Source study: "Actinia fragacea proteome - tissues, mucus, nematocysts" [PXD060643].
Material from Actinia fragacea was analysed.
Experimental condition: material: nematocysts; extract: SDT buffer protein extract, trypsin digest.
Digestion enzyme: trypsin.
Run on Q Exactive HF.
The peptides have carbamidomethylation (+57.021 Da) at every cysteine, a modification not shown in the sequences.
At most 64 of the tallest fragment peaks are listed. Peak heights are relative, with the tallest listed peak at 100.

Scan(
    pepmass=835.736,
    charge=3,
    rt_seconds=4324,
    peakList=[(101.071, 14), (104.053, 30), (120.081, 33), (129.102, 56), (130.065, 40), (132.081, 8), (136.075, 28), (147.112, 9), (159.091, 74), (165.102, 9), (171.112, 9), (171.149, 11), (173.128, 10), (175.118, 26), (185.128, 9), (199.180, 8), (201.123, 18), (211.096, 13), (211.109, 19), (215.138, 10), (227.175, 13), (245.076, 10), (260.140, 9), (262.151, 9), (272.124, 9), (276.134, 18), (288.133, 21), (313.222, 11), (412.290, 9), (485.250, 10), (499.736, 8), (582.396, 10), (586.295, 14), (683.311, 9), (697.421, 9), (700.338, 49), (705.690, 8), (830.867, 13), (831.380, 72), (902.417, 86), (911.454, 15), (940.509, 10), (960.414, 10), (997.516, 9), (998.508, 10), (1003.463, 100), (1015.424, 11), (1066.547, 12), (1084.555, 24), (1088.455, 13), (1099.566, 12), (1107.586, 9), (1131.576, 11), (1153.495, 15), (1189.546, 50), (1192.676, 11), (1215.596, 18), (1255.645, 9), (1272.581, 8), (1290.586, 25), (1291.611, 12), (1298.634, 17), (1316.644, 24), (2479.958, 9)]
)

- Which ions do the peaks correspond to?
  m/z 104.053: immonium M
m/z 120.081: immonium F
m/z 136.075: immonium Y
m/z 159.091: immonium W
m/z 171.112: int AV
m/z 175.118: y1
m/z 185.128: int IA
m/z 260.140: int TW-CO
m/z 288.133: int TW
m/z 313.222: b3
m/z 412.290: b4
m/z 485.250: y3
m/z 582.396: b6
m/z 586.295: y4
m/z 683.311: y5-NH3
m/z 697.421: b7
m/z 700.338: y5
m/z 831.380: y6
m/z 902.417: y7
m/z 940.509: b9
m/z 1003.463: y8
m/z 1066.547: b11-H2O
m/z 1084.555: b11
m/z 1189.546: y9
m/z 1215.596: b12
m/z 1272.581: y10-H2O
m/z 1290.586: y10
m/z 1298.634: b13-H2O
m/z 1316.644: b13

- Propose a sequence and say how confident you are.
  1. KIAVGIDNESGMTWTAMNTYFR (0.99)

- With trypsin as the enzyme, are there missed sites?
  Number missed: 1, directly after K1.

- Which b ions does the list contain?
  b3, b4, b6, b7, b9, b11, b12 and b13.

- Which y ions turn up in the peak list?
  y1, y3, y4, y5, y6, y7, y8, y9 and y10.